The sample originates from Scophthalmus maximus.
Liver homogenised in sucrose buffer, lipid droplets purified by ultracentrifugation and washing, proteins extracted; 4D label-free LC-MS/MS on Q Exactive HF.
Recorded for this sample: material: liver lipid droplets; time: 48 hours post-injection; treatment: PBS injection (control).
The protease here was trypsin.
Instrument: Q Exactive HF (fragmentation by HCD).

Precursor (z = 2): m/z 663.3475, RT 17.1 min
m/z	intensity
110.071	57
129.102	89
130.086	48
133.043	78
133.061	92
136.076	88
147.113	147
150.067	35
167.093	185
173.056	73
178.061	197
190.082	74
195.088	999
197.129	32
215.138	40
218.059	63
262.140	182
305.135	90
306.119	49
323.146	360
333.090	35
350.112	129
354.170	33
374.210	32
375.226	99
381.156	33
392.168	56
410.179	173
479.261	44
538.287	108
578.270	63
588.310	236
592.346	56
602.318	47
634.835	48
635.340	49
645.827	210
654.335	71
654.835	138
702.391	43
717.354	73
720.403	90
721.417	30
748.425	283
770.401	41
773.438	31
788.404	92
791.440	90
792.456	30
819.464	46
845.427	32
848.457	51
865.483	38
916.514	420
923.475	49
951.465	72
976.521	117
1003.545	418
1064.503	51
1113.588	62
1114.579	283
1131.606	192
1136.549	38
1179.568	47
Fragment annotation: 110.071 (Imm-H); 129.102 (y1-H2O); 130.086 (y1-NH3); 136.076 (Imm-Y); 147.113 (y1); 167.093 (a2); 195.088 (b2); 262.140 (y2); 305.135 (b3-H2O); 306.119 (b3-NH3); 323.146 (b3); 374.210 (int PLY); 375.226 (y3); 392.168 (b4-H2O); 410.179 (b4); 538.287 (y4); 578.270 (b6); 602.318 (int PLYLD); 634.835 (y11^2+); 635.340 (y11^2+ isotope); 654.335 (prec-H2O^2+); 654.835 (prec-NH3^2+); 748.425 (y6); 770.401 (b8-H2O); 788.404 (b8); 819.464 (y7); 916.514 (y8); 923.475 (a9); 951.465 (b9); 1003.545 (y9); 1113.588 (y10-H2O); 1114.579 (y10-NH3); 1131.606 (y10)
Possible sequences: {"GHQSPAPLYLDK": 0.99}
Mods: none; Mass error: +2.2 ppm; Intensity explained: 70%; Backbone bonds with an ion: 10 of 11; Stretches of unproven order: P7-L8